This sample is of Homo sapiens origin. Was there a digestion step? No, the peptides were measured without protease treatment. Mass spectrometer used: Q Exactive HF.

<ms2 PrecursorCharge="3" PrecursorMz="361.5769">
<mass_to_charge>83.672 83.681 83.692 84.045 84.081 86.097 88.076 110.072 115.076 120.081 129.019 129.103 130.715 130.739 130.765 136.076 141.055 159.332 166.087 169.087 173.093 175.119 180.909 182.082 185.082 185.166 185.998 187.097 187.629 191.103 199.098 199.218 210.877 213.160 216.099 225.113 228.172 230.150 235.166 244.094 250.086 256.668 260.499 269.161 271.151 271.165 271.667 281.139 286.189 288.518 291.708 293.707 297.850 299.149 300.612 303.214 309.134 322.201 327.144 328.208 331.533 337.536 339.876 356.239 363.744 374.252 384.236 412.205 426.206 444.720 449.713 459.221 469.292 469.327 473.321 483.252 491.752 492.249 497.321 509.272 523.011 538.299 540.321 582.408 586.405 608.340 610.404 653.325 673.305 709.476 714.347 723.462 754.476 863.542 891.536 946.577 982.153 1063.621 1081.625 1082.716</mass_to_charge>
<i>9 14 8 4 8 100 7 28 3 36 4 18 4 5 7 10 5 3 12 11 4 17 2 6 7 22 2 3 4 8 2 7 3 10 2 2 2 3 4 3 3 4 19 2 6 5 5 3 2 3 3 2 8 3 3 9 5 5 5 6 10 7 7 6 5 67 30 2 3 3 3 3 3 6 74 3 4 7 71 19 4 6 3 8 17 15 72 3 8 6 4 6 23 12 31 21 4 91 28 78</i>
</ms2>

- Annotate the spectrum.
  - y1, 175.119
- y2, 303.214
- y3, 374.252
- y3++, 187.629
- y4, 473.321
- y5, 586.405
- y5++, 293.707
- b2, 271.151
- b3, 384.236
- b4, 497.321
- b5, 610.404
- b6, 709.476
- y2-NH3, 286.189
- a3, 356.239
- a4, 469.327
- a5, 582.408
- precursor, 1082.716
- immonium K-NH3, 84.081
- immonium L/I, 86.097

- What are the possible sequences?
  NRILLVAKR, near certain

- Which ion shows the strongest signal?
  Peak at m/z 86.097, assigned immonium L/I: the immonium ion of leucine or isoleucine.

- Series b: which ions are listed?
  b2, b3, b4, b5 and b6.